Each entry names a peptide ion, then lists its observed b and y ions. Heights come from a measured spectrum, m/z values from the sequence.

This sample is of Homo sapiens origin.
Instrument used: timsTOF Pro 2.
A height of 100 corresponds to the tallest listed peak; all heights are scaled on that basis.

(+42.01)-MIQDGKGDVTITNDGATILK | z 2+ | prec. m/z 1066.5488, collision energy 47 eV
260.20 54 y2
373.28 100 y3
474.33 44 y4
530.23 32 b4
587.25 53 b5
602.39 56 y6
715.34 50 b6
717.41 60 y7
772.37 13 b7
831.46 51 y8
887.39 64 b8
932.50 49 y9
986.46 40 b9
1045.59 70 y10
1087.51 49 b10
1146.64 37 y11
1200.59 57 b11
1245.70 44 y12
1360.73 51 y13
1417.75 27 y14

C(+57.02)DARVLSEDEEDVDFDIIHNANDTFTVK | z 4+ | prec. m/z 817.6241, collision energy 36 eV
401.70 63 b7++
523.73 62 b9++
588.25 88 b10++
595.34 44 y5
630.32 73 y11++
652.77 100 b11++
710.29 61 b12++
715.36 74 b6
759.82 46 b13++
802.39 58 b7
817.91 77 y14++
875.43 86 y15++
924.96 98 y16++
931.43 58 b8
982.47 66 y17++
1009.49 69 y9
1046.46 41 b9
1046.99 86 y18++
1146.55 6 y10
1169.03 73 y20++
1175.50 67 b10
1233.55 24 y21++
1304.54 47 b11

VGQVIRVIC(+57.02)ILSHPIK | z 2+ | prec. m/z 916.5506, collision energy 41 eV
260.20 8 y2
357.25 66 y3
384.22 48 b4
494.31 58 y4
653.41 100 b6
1338.79 42 b12

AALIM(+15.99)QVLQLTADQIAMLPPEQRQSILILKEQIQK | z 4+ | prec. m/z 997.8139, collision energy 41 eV
256.17 49 b3
369.25 48 b4
516.29 83 b5
613.40 17 y10++
644.34 57 b6
645.36 55 y5
743.41 59 b7
856.50 70 b8
984.55 47 b9
999.62 37 y8
1024.60 85 y17++
1081.14 100 y18++
1097.64 32 b10
1146.66 69 y19++
1182.18 40 y20++
1198.69 26 b11
1225.79 18 y10
1238.72 70 y21++
1384.75 40 b13
1395.78 37 y24++

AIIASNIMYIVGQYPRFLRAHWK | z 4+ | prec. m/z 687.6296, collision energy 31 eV
779.92 100 y12++
829.46 61 y13++
886.00 46 y14++
967.53 92 y15++
1033.05 74 y16++
1089.59 75 y17++
1090.60 71 b10
1225.65 28 y20++

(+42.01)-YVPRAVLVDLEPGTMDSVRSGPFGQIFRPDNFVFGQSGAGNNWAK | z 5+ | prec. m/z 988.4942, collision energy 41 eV
452.72 33 y9++
470.78 67 b8++
516.75 53 y10++
528.30 55 b9++
545.26 17 y11++
584.84 11 b10++
618.79 70 y12++
632.32 61 y5
649.36 75 b11++
689.34 48 y6
728.41 42 b6
760.37 20 y7
817.40 100 y8
841.49 38 b7
856.39 24 y16++
904.43 86 y9
940.56 48 b8
943.47 85 b17++
993.01 5 b18++
1032.49 47 y10
1055.59 44 b9
1089.51 43 y11
1113.05 5 y20++
1168.67 43 b10
1191.61 25 b22++
1236.58 33 y12
1297.72 31 b11
1356.16 49 y25++
1477.73 41 y27++

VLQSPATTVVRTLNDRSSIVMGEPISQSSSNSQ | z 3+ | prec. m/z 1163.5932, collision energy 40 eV
428.25 79 b4
435.18 52 y4
609.25 73 y6
697.39 79 b7
737.31 26 y7
740.93 98 b14++
824.34 63 y8
1034.47 47 y10
1135.12 66 b21++
1163.52 100 y11
1163.63 85 b22++
1220.54 10 y12
1228.15 87 b23++
1333.22 57 b25++
1376.74 70 b26++
1396.70 36 y26++
1531.26 19 y29++
1574.78 68 y30++

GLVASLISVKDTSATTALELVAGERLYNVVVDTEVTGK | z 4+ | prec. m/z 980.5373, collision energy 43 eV
270.18 67 b3
305.18 39 y3
341.22 77 b4
523.79 41 y10++
541.33 42 b6
542.32 55 b11++
634.34 20 y6
654.42 26 b7
722.41 16 b15++
741.45 10 b8
749.37 44 y7
772.93 72 b16++
808.45 30 b17++
840.52 34 b9
848.44 31 y8
861.46 66 y15++
864.99 39 b18++
889.97 63 y16++
925.49 74 y17++
929.51 46 b19++
947.50 100 y9
975.02 55 y18++
986.05 61 b20++
1031.56 46 y19++
1035.59 41 b21++
1046.57 36 y10
1071.11 35 b22++
1083.64 42 b11
1096.08 61 y20++
1152.63 46 y21++
1160.62 53 y11
1164.14 49 b24++
1188.14 52 y22++
1238.67 56 y23++
1242.19 50 b25++
1342.76 36 b14
1437.28 42 b28++
1443.81 24 b15
1486.82 35 b29++
1592.86 28 y14
1689.90 27 y32++

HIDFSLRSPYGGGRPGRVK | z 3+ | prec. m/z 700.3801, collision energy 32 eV
366.18 66 b3
556.36 50 y5
615.84 58 y12++
772.39 80 b14++
820.92 75 b15++
867.48 51 y16++
924.99 62 y17++
981.54 100 y18++

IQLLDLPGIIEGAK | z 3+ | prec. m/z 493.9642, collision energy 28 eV
242.15 84 b2
275.17 60 y3
355.23 33 b3
392.73 23 y8++
468.32 38 b4
517.30 62 y5
583.34 36 b5
630.38 73 y6
687.40 75 y7
696.43 47 b6
784.46 100 y8
897.54 35 y9